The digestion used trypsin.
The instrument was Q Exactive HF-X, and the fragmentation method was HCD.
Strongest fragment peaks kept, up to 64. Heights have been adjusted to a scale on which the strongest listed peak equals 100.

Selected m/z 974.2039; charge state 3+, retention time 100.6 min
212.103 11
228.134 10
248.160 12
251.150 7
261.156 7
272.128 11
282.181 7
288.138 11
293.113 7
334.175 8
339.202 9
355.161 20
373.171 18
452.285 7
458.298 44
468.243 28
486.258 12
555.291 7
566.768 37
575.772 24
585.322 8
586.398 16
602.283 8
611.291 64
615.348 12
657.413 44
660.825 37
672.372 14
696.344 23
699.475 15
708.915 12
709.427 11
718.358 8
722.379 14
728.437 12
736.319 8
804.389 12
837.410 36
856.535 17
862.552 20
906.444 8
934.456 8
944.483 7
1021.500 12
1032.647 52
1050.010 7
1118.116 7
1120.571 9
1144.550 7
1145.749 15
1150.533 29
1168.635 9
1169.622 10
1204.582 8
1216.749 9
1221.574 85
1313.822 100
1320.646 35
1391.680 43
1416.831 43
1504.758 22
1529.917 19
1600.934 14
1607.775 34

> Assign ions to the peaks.
248.160	y2
458.298	y4
586.398	y5
699.475	y6
862.552	y7
1032.647	y9
1216.749	y11
1313.822	y12
657.413	y12 2+
1416.831	y13
708.915	y13 2+
1529.917	y14
1600.934	y15
1168.635	y22 2+
272.128	b3
373.171	b4
486.258	b5
585.322	b6
722.379	b7
837.410	b8
934.456	b9
1021.500	b10
1150.533	b11
575.772	b11 2+
1221.574	b12
611.291	b12 2+
1320.646	b13
660.825	b13 2+
1391.680	b14
696.344	b14 2+
1504.758	b15
1607.775	b16
804.389	b16 2+
355.161	b4-H2O
468.243	b5-H2O
566.768	b11-H2O 2+
602.283	b12-H2O 2+
282.181	PAL internal
288.138	ALC internal
334.175	GLY internal
339.202	PALG internal
452.285	PALGL internal
615.348	PALGLY internal

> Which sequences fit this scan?
[+42.0106]-SAATIVHDPSEAVALCPALGLYLKPITK
ID confidence: 99%

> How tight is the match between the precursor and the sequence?
The calculated m/z equals 974.1999; accordingly, the error equals +4.1 ppm.

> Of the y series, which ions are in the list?
y2, y4, y5, y6, y7, y9, y11, y12, y13, y14, y15 and y22.

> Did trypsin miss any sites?
No, none.